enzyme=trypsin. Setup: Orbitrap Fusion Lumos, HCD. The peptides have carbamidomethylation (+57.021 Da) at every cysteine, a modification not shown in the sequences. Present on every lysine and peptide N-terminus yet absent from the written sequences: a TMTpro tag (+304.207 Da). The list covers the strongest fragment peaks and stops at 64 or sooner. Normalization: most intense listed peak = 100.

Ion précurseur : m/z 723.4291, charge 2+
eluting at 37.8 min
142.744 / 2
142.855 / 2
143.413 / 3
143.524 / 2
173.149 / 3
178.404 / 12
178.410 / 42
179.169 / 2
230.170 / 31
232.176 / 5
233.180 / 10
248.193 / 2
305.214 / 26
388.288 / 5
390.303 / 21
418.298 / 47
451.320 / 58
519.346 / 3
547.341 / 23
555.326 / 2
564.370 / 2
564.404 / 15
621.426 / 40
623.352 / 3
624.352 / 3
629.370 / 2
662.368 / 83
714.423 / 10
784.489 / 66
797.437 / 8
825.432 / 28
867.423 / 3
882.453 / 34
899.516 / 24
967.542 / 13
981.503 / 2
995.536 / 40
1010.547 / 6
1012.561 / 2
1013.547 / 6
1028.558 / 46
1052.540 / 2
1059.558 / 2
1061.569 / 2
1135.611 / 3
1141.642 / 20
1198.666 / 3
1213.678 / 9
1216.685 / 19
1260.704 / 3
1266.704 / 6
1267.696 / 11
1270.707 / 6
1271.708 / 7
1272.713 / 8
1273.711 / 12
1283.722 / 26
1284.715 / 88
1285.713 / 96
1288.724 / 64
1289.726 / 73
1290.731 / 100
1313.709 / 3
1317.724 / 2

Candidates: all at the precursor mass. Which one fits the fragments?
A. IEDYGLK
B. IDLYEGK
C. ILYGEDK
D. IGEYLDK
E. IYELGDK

A

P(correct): 99%
Peak assignments:
| m/z | ion |
|---|---|
| 662.368 | b3 |
| 784.489 | y4 |
| 451.320 | y1 |
| 418.298 | b1 |
| 1028.558 | y6 |
| 995.536 | b6 |
| 621.426 | y3 |
| 882.453 | b5 |
| 825.432 | b4 |
| 305.214 | intact tag |
| 899.516 | y5 |
| 547.341 | b2 |
| 390.303 | a1 |
| 564.404 | y2 |
| 967.542 | a6 |
| 714.423 | precursor-18(2+) |
| 797.437 | a4 |
| 1010.547 | y6-18 |
| 519.346 | a2 |